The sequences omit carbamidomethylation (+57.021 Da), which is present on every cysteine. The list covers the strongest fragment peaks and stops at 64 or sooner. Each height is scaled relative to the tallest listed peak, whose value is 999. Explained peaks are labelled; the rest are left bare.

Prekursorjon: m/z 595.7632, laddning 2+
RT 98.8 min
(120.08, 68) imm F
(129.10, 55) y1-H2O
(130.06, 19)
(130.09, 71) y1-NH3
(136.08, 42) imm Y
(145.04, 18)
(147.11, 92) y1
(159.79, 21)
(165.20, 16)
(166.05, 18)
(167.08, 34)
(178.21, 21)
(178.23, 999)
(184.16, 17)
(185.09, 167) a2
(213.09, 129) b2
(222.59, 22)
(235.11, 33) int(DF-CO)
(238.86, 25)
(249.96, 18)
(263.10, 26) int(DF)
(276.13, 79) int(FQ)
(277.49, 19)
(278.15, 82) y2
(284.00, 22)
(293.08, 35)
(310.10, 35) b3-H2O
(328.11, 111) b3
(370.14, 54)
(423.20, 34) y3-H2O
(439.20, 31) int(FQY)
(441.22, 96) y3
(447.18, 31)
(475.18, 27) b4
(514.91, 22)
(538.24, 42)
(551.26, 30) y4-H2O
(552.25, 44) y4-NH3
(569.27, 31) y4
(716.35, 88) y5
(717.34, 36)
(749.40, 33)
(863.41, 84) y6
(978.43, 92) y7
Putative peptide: DPDFFQYMK - almost certain
Elemental formula: C56H75N11O16S | Precursor error: +0.4 ppm | Precursor neutral mass: 1189.512 Da

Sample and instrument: This sample is of Arabidopsis thaliana origin. Conditions of this sample: strain: Col-0; method: IP-MS, 140 min gradient, Orbitrap. Digestion of the proteins employed trypsin. The fragments were produced by HCD.